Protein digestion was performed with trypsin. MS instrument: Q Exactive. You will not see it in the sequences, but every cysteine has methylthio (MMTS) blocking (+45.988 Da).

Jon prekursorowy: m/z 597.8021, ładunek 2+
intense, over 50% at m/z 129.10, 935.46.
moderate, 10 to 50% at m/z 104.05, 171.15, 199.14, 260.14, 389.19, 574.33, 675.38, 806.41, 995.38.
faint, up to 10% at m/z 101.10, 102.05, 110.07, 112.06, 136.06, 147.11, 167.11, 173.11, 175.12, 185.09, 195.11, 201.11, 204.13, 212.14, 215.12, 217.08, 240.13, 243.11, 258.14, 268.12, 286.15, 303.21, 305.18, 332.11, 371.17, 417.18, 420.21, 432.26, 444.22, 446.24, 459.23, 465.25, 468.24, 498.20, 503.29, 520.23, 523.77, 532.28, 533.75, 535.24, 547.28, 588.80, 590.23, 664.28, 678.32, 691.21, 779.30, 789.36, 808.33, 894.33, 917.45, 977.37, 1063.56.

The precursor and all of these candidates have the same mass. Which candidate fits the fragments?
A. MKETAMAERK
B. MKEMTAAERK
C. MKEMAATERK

B. The counts of b and y ions that match are 11 for A, 14 for B and 12 for C.

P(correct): 99%
Assignments:
  104.05 immonium M
  129.10 y1-H2O
  147.11 y1
  240.13 internal KE-H2O
  243.11 b2-NH3
  258.14 internal KE
  260.14 b2
  303.21 y2
  371.17 b3-H2O
  389.19 b3
  432.26 y3
  459.23 y8-H2O 2+
  468.24 y8 2+
  503.29 y4
  520.23 b4
  523.77 y9-NH3 2+
  532.28 y9 2+
  574.33 y5
  588.80 precursor-H2O 2+
  675.38 y6
  806.41 y7
  917.45 y8-H2O
  935.46 y8
  1063.56 y9
Likely also present: VVTNDEDDTGK, 2+, precursor 596.77. Ions: y2 204.13, y3 305.18, y4 420.21, y5 535.24, y6 664.28, y7 779.30